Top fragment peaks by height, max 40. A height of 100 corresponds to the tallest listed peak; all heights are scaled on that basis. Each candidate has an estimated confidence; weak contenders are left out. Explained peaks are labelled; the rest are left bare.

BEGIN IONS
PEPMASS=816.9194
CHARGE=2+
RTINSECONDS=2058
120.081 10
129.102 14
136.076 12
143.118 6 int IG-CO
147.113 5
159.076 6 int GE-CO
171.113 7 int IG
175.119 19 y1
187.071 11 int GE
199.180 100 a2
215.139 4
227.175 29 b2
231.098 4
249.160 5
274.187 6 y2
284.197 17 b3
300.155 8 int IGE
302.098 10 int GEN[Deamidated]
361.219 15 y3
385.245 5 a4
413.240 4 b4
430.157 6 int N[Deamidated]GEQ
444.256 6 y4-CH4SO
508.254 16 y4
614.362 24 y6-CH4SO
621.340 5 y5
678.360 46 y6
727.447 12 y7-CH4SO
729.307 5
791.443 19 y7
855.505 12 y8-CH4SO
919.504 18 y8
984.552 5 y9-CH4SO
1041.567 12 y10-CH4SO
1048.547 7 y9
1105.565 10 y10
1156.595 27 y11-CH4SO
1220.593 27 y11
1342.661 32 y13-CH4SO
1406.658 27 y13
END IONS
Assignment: LIGEN[Deamidated]GEQLGIM[Oxidation]SVR 99%
Modified residues: deamidation on N5 and oxidation on M12
Calculated monoisotopic mass: 1631.8189 Da
Backbone bonds with an ion: 13 of 14
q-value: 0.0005
Measured neutral mass: 1631.824 Da
Order not fixed by the main ion series: none

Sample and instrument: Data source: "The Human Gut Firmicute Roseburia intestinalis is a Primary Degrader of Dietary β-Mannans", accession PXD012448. The material is from Roseburia intestinalis L1-82. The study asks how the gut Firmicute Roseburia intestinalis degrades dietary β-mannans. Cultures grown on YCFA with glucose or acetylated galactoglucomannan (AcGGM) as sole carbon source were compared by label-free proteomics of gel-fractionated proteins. Recorded for this sample: strain: L1-82; genome: PRJNA30005; medium: YCFA with 0.5% acetylated galactoglucomannan; time: mid-exponential phase. Protease used: trypsin. Run on Q Exactive, fragmented with HCD.